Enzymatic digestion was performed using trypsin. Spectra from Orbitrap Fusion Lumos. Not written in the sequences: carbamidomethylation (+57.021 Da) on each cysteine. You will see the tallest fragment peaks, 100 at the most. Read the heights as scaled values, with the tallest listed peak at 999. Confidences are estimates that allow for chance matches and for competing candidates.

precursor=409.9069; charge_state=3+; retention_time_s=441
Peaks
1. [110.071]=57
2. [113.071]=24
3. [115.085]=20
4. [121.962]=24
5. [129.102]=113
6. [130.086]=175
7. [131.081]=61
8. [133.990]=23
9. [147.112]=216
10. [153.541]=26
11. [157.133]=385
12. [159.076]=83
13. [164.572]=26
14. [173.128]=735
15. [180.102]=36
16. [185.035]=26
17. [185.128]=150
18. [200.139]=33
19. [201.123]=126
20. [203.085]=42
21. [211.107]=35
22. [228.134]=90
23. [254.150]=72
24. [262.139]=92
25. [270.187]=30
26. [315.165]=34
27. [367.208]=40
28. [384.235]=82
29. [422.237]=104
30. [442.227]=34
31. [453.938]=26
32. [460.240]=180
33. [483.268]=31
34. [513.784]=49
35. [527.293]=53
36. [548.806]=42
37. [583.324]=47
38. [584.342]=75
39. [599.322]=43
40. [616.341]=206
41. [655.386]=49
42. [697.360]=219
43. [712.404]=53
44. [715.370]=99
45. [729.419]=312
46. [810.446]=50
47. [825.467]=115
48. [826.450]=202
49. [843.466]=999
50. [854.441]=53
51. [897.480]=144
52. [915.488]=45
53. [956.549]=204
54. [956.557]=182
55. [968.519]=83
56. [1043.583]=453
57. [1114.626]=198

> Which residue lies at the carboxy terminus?
Lysine, written K.

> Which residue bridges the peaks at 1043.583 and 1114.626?
The gap equals 71.043 and corresponds to alanine (A), which has a residue mass of 71.037.

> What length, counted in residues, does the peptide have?
Peptide length = 11 residues.

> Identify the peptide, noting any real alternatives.
LASLNLRPTDK, confident, 99%

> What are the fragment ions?
129.102,y1-H2O
130.086,y1-NH3
131.081,internal AS-CO
147.112,y1
157.133,a2
159.076,internal AS
173.128,internal SL-CO
185.128,b2
200.139,internal LN-CO
201.123,internal SL
228.134,internal LN
254.150,b3-H2O
262.139,y2
315.165,internal SLN
384.235,internal NLR
422.237,y7^2
442.227,y4-H2O
460.240,y4
513.784,y9-NH3^2
548.806,y10-H2O^2
616.341,y5
712.404,y6-NH3
729.419,y6
843.466,y7
956.549,y8
1043.583,y9
1114.626,y10

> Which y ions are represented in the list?
y1, y2, y4, y5, y6, y7, y8, y9 and y10.

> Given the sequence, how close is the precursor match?
The deviation from the calculated m/z of 409.9067 is +0.5 ppm.

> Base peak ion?
What appears at m/z 843.466 is y7, namely the last 7 residues (NLRPTDK), charge 1+.

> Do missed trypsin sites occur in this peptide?
The peptide contains none.